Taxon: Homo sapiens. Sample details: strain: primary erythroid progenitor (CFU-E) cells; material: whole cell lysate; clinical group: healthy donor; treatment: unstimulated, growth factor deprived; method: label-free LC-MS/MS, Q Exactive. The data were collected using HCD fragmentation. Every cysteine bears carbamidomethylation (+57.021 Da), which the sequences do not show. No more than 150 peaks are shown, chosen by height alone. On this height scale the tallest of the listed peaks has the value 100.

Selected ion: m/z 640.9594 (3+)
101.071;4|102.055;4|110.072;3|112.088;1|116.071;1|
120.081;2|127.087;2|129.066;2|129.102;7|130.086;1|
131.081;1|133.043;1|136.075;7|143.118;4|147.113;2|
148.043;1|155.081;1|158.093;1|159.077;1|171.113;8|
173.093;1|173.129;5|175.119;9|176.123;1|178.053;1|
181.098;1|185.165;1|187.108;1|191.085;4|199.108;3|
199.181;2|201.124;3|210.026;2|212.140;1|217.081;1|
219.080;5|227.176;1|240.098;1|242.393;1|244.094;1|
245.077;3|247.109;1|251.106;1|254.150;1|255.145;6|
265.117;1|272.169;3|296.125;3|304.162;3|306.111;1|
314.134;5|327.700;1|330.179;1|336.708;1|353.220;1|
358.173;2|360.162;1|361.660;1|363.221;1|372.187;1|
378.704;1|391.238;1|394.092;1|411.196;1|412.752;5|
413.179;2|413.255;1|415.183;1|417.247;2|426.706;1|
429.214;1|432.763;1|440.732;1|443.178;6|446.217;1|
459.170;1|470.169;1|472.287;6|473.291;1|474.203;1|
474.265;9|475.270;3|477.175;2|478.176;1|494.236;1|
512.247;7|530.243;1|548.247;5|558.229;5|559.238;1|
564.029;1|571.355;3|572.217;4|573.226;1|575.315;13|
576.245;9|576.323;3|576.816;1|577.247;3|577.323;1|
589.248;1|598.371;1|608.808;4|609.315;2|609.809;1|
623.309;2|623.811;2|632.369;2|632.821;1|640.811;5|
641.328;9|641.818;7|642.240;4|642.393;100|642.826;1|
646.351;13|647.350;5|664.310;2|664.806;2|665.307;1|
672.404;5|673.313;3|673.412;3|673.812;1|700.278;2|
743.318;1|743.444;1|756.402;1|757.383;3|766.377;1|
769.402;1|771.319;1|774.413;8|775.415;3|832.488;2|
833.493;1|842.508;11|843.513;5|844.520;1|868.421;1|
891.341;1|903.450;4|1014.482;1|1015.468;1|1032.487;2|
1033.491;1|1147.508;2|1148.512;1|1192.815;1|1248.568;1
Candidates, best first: {"M(+15.99)ASGGGVPTDEEQATGLER": "99%"}
Modified residues: oxidation on M1 | Formula: C76H125N23O33S | Theoretical neutral mass: 1919.8531 Da | Precursor error: +1.7 ppm | Bonds covered: 15 of 18 | Precursor neutral mass: 1919.856 Da
Marked peaks:
101.071 Imm-Q
102.055 Imm-E
112.088 Imm-R-17
155.081 b2-64
158.093 y1-17
175.119 y1
176.123 y1 iso1
191.085 a2
219.080 b2
254.150 int(GVP)
296.125 int(PTD-18)
304.162 y2
306.111 b3
314.134 int(PTD)
358.173 int(QATG)
378.704 y7-18^2
413.179 b6-64
417.247 y3
443.178 int(PTDE)
459.170 b6-18
474.265 y4
475.270 y4 iso1
477.175 b6
478.176 b6 iso1
512.247 b7-64
548.247 a7
558.229 b7-18
572.217 int(PTDEE)
573.226 int(PTDEE) iso1
575.315 y5
576.245 b7
576.323 y5 iso1
577.247 b7 iso1
577.323 y5 iso2
646.351 y6
647.350 y6 iso1
664.310 y12-18^2
664.806 y12-18^2 iso1
665.307 y12-18^2 iso2
673.313 y12^2
673.812 y12^2 iso1
700.278 int(PTDEEQ)
756.402 y7-18
757.383 y7-17
774.413 y7
775.415 y7 iso1
903.450 y8
1014.482 y9-18
1015.468 y9-17
1032.487 y9
1033.491 y9 iso1
1147.508 y10
1148.512 y10 iso1
1248.568 y11